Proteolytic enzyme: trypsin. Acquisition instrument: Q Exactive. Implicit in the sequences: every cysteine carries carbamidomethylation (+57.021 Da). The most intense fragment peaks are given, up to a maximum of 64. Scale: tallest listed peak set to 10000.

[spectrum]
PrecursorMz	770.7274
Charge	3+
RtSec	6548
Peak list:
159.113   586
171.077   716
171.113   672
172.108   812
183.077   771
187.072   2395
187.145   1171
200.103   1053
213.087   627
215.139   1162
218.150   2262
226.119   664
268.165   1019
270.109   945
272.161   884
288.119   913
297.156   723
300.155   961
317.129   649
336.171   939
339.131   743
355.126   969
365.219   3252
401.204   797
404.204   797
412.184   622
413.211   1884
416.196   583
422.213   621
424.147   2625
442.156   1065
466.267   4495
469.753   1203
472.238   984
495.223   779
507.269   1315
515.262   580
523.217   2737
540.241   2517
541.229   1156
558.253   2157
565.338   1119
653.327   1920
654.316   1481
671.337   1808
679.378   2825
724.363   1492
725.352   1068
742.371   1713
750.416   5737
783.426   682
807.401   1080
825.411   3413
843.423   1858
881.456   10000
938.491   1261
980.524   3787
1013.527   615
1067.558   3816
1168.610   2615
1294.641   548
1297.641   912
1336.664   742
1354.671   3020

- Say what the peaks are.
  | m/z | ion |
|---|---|
| 218.15 | y(2) +AK |
| 365.22 | y(3) +F |
| 466.27 | y(4) +T |
| 565.34 | y(5) +V |
| 679.38 | y(6) +N |
| 750.42 | y(7) +A |
| 881.46 | y(8) +M |
| 980.52 | y(9) +V |
| 1067.56 | y(10) +S |
| 1168.61 | y(11) +T |
| 1297.64 | y(12) +E |
| 1354.67 | y(13) +G |
| 200.10 | b(2) +QA |
| 558.25 | b(6) |
| 671.34 | b(7) +I |
| 742.37 | b(8) +A |
| 843.42 | b(9) +T |
| 1013.53 | b(11) +LG |
| 1336.66 | y(13)-H2O |
| 183.08 | b(2)-NH3 |
| 355.13 | b(4)-NH3 |
| 442.16 | b(5)-NH3 |
| 540.24 | b(6)-H2O |
| 541.23 | b(6)-NH3 |
| 653.33 | b(7)-H2O |
| 654.32 | b(7)-NH3 |
| 724.36 | b(8)-H2O |
| 725.35 | b(8)-NH3 |
| 825.41 | b(9)-H2O |
| 938.49 | b(10)-H2O |
| 172.11 | a(2) |
| 171.11 | int(LG) |
| 187.07 | int(AD) |
| 187.15 | int(TL-CO) |
| 215.14 | int(TL) |
| 270.11 | int(GET-H2O) |
| 272.16 | int(TLG) |
| 288.12 | int(GET) |
| 300.16 | int(LGE) |
| 317.13 | int(MAN) |
| 401.20 | int(TLGE) |
| 416.20 | int(VMAN) |

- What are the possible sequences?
  QADGSVIATLGETSVMANVTFAK
Estimated probability: 99%

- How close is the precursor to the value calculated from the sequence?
  Against the calculated m/z of 770.7264, the error is +1.3 ppm.

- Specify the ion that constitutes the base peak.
  The ion observed at m/z 881.456 is y(8). It represents the last 8 residues (MANVTFAK), charge 1+.